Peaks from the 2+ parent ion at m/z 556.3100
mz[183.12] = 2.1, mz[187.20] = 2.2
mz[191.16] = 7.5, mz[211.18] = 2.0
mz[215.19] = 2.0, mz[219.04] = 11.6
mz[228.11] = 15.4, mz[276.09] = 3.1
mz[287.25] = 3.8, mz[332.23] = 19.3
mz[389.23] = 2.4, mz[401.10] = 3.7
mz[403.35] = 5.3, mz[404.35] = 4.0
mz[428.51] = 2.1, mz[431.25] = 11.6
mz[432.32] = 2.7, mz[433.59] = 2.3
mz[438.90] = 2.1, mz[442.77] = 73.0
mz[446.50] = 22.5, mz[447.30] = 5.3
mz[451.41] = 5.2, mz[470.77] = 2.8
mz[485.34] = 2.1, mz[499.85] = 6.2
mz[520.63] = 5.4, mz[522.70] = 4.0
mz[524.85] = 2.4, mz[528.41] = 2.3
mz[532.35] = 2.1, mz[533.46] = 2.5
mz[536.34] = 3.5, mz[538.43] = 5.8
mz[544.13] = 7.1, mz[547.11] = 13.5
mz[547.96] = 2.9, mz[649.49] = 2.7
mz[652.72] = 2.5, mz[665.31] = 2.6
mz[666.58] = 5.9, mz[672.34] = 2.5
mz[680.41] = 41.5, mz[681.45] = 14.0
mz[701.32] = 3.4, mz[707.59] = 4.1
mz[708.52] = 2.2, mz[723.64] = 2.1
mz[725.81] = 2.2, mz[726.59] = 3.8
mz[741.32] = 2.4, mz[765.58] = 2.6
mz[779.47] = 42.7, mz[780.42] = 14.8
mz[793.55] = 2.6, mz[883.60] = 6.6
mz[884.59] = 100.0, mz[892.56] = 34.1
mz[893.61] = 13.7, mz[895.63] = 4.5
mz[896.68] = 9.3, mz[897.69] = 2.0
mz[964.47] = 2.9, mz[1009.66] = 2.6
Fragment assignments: 332.23 y2 | 389.23 y3 | 446.50 y4 | 672.34 y6 | 884.59 y8 | 442.77 y8^2 | 228.11 b2 | 666.58 b6 | 723.64 b7 | 211.18 b2-NH3 | 536.34 b5-NH3 | 649.49 b6-NH3 | 547.11 prec-H2O^2
Sequence: INPDLIGGFR[Label:13C(6)15N(4)] (confidence 99%)
Mods: a heavy SILAC label on R10
Calculated monoisotopic mass: 1110.6061 Da
Cleavages seen: 5 of 9
Taxon: Staphylococcus aureus
Order taken from the database: I1-N2, P3-D4, F9-R10

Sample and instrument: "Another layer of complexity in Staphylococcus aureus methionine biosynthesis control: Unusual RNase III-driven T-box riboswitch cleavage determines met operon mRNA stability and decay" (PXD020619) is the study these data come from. Organism of origin: Staphylococcus aureus subsp. aureus str. Newman. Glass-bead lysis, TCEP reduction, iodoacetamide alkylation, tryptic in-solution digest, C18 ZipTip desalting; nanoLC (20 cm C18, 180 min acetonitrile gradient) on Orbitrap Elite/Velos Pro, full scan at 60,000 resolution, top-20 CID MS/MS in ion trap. Protease for the digest: trypsin. The fragmentation method was CID. Fragment m/z values are accurate only to about 0.5.